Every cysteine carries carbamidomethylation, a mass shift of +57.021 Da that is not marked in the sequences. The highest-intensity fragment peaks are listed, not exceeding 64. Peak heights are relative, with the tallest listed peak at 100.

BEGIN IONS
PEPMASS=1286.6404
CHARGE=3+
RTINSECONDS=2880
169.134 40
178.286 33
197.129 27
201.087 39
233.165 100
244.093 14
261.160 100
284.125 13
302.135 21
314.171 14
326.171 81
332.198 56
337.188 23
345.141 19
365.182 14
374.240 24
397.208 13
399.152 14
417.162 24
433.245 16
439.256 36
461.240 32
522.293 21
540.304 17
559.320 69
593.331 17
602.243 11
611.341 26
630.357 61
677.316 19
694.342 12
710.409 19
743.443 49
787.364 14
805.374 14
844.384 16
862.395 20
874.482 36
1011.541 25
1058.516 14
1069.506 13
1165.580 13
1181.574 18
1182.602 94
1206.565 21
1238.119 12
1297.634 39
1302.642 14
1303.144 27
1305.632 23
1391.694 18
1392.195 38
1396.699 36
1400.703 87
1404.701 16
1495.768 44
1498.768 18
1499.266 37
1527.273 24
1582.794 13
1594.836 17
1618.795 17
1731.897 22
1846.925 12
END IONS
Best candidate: FLAETDQGPVPVEITAVEDDHVVVDGNHMLAGQNLK
Match confidence: firm
Elemental formula: C168H265N45O57S
Monoisotopic mass: 3856.8942 Da
Error: +1.3 ppm
Explained intensity: 87%
Bond coverage: 23 of 35
Source protein: FKBP-type peptidyl-prolyl cis-trans isomerase SlyD (slyD, P0A9L1)
Organism: Escherichia coli
Observed mass: 3856.899 Da
Residues whose order the peaks leave open: F1-L2, T5-D6, P9-V10, P11-V12, T15-D19, G26-N27, G32-Q33, N34-K36
Interpreted peaks: 233.165 -> a2 | 261.160 -> b2 | 1182.602 -> y11 | 1400.703 -> y26 2+ | 326.171 -> int PVE | 559.320 -> y5 | 630.357 -> y6 | 332.198 -> b3 | 743.443 -> y7 | 1495.768 -> y14 | 169.134 -> int PV-CO | 1297.634 -> y12 | 201.087 -> int AE | 1392.195 -> y26-NH3 2+ | 1499.266 -> y28 2+ 13C | 874.482 -> y8 | 439.256 -> int PVEI | 1396.699 -> y13 | 461.240 -> b4 | 197.129 -> int PV | 1303.144 -> y24 2+ 13C | 611.341 -> int PVEITA | 1011.541 -> y9 | 417.162 -> int AETD | 374.240 -> y3 | 1527.273 -> y29 2+ | 1731.897 -> y16 | 302.135 -> int AET | 522.293 -> int PVPVE | 862.395 -> b8 | 345.141 -> int TDQ | 677.316 -> b6 | 1391.694 -> y26-H2O 2+ | 1498.768 -> y28 2+ | 1181.574 -> y22 2+ | 540.304 -> int PVEIT | 1594.836 -> y15 | 433.245 -> a4 | 844.384 -> b8-H2O | 1302.642 -> y24 2+ | 314.171 -> int LAE | 805.374 -> b7 | 1058.516 -> b10 | 787.364 -> b7-H2O | 244.093 -> int DQ | 1582.794 -> y30-NH3 2+ | 1165.580 -> y11-NH3 | 284.125 -> int AET-H2O | 1238.119 -> y23 2+ | 1846.925 -> y17

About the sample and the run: Species of origin: Escherichia coli. Conditions of this sample: run type: fraction series; strain: K12; material: affinity pull-down eluate from cell lysate; genotype: SPA-tagged nusG; treatment: anti-FLAG pull-down, bait NusG; extract: sulfo-SDA crosslinked tryptic peptides, peptide size exclusion fraction; fraction: SEC fraction 06. Digestion protease: trypsin. The spectra were recorded on Orbitrap Fusion Lumos.